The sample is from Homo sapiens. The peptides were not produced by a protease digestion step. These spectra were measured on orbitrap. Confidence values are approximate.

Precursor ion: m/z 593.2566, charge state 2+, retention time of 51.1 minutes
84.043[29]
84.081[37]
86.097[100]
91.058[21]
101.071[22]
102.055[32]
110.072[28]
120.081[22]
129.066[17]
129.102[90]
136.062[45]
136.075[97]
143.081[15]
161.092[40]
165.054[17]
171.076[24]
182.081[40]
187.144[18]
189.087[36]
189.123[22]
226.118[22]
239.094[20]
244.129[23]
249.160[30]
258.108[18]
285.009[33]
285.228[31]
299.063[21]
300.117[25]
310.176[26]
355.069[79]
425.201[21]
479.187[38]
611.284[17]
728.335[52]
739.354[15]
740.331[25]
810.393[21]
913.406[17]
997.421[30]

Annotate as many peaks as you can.
y1 +Y = 182.081 | y2 +K = 310.176 | y3 +D = 425.201 | y4 +W = 611.284 | y5 +E = 740.331 | y7 +EQ = 997.421 | b2 +TS = 189.087 | b2-H2O = 171.076 | b3-H2O = 300.117 | a2 = 161.092 | K-NH3 immonium = 84.081 | Q immonium = 101.071 | E immonium = 102.055 | Y immonium = 136.075

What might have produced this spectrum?
TSEQEWDKY
Estimated probability: 0.99